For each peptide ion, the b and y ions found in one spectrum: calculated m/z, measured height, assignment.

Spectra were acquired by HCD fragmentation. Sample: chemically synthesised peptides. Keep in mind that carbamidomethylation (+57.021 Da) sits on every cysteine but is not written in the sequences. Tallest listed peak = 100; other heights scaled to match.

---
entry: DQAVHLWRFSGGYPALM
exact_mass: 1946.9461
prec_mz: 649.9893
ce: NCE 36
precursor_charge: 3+
Mz: [150.058, 244.093, 263.142, 315.130, 414.198, 431.232, 503.764, 551.257, 577.299, 620.815, 649.325, 664.341, 677.836, 759.368, 807.894, 843.413, 850.421]
int: [100, 25, 37, 40, 7, 4, 2, 10, 1, 3, 2, 8, 31, 52, 12, 23, 1]
label: ["y1", "b2", "y2", "b3", "b4", "y4", "b8 2+", "b5", "b9 2+", "b10 2+", "b11 2+", "b6", "b12 2+", "b13 2+", "b14 2+", "b15 2+", "b7"]

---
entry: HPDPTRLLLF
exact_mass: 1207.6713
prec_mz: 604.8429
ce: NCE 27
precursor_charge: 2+
Mz: [166.086, 235.119, 279.170, 350.146, 409.219, 430.274, 465.761, 522.303, 536.313, 762.487, 859.540, 930.516, 974.567, 1043.600, 1071.620]
int: [13, 51, 7, 22, 2, 10, 10, 26, 66, 1, 100, 4, 46, 3, 71]
label: ["y1", "b2", "y2", "b3", "b7 2+", "y7 2+", "b8 2+", "b9 2+", "y9 2+", "y6", "y7", "b8", "y8", "b9", "y9"]

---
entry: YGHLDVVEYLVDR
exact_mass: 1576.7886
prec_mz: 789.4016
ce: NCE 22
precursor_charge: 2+
Mz: [175.119, 290.146, 358.151, 389.214, 471.235, 502.298, 586.262, 665.362, 679.359, 685.330, 707.870, 784.399, 794.404, 893.473, 913.441, 992.541, 1076.505, 1107.568, 1189.589, 1220.652, 1288.657, 1403.684]
int: [15, 7, 36, 10, 30, 7, 17, 14, 100, 28, 18, 20, 22, 37, 9, 16, 8, 49, 8, 29, 6, 5]
label: ["y1", "y2", "b3", "y3", "b4", "y4", "b5", "y5", "y11 2+", "b6", "y12 2+", "b7", "y6", "y7", "b8", "y8", "b9", "y9", "b10", "y10", "b11", "b12"]

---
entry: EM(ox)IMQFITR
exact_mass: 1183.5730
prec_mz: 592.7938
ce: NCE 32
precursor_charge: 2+
Mz: [175.119, 276.167, 277.085, 389.251, 390.169, 398.213, 528.272, 536.319, 664.378, 795.418, 908.502]
int: [12, 24, 35, 21, 10, 2, 1, 52, 75, 100, 81]
label: ["y1", "y2", "b2", "y3", "b3", "y6 2+", "y8 2+", "y4", "y5", "y6", "y7"]

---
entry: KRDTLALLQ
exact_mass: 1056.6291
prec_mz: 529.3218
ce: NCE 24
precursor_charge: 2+
Mz: [147.076, 260.160, 285.203, 343.203, 373.245, 399.745, 444.282, 456.287, 501.278, 614.362, 685.399, 798.483, 911.567, 929.541]
int: [100, 56, 1, 3, 7, 45, 4, 94, 2, 6, 17, 64, 81, 2]
label: ["y1", "y2", "b2", "b6 2+", "y3", "b7 2+", "y4", "b8 2+", "b4", "b5", "b6", "b7", "b8", "y8"]